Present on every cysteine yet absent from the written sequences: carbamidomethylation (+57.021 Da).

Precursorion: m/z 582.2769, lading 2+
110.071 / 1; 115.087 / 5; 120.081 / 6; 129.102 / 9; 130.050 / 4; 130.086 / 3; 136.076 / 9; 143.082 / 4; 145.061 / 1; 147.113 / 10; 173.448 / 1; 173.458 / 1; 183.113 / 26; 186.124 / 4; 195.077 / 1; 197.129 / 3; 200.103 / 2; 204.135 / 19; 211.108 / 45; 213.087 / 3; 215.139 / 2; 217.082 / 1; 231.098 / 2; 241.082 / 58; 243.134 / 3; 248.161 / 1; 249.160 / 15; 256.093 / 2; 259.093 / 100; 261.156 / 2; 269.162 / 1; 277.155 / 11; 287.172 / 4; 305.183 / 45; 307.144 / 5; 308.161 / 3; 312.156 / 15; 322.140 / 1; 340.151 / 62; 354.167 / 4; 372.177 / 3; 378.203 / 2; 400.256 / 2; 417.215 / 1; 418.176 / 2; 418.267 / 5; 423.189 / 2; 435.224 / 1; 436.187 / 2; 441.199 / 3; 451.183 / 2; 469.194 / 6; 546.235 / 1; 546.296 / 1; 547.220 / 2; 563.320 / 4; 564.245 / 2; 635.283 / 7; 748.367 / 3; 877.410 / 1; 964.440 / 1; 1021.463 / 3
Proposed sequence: AAGSELAQECK [0.90]
Formula: C46H78N14O19S | Calculated mass: 1162.5288 Da | Explained intensity: 11% | Cleavages seen: 9 of 10 | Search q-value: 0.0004 | From protein: Uncharacterized protein FN1951 (FN1951, Q8RHQ2) | Location: 43-53 | Measured neutral mass: 1162.539 Da
Fragment matches:
110.071 / 1 = ?; 115.087 / 5 = a2; 120.081 / 6 = ?; 129.102 / 9 = y1-H2O; 130.050 / 4 = ?; 130.086 / 3 = y1-NH3; 136.076 / 9 = ?; 143.082 / 4 = b2; 145.061 / 1 = ?; 147.113 / 10 = y1; 173.448 / 1 = ?; 173.458 / 1 = ?; 183.113 / 26 = ?; 186.124 / 4 = ?; 195.077 / 1 = ?; 197.129 / 3 = ?; 200.103 / 2 = b3; 204.135 / 19 = ?; 211.108 / 45 = ?; 213.087 / 3 = ?; 215.139 / 2 = ?; 217.082 / 1 = ?; 231.098 / 2 = ?; 241.082 / 58 = ?; 243.134 / 3 = ?; 248.161 / 1 = ?; 249.160 / 15 = ?; 256.093 / 2 = ?; 259.093 / 100 = ?; 261.156 / 2 = ?; 269.162 / 1 = ?; 277.155 / 11 = ?; 287.172 / 4 = ?; 305.183 / 45 = ?; 307.144 / 5 = y2; 308.161 / 3 = ?; 312.156 / 15 = ?; 322.140 / 1 = ?; 340.151 / 62 = ?; 354.167 / 4 = ?; 372.177 / 3 = ?; 378.203 / 2 = ?; 400.256 / 2 = ?; 417.215 / 1 = ?; 418.176 / 2 = y3-H2O; 418.267 / 5 = ?; 423.189 / 2 = ?; 435.224 / 1 = ?; 436.187 / 2 = y3; 441.199 / 3 = ?; 451.183 / 2 = ?; 469.194 / 6 = ?; 546.235 / 1 = y4-H2O; 546.296 / 1 = ?; 547.220 / 2 = y4-NH3; 563.320 / 4 = ?; 564.245 / 2 = y4; 635.283 / 7 = y5; 748.367 / 3 = y6; 877.410 / 1 = y7; 964.440 / 1 = y8; 1021.463 / 3 = y9

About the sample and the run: Biological source: Fusobacterium nucleatum subsp. nucleatum ATCC 23726. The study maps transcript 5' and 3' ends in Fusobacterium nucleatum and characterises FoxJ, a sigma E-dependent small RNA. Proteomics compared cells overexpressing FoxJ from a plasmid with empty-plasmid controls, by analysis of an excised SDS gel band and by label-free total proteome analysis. Sample details: strain: ATCC 23726; material: cells; genome: NZ_CP028109.1. Protein cleavage by trypsin. Acquisition: HCD on Orbitrap Fusion.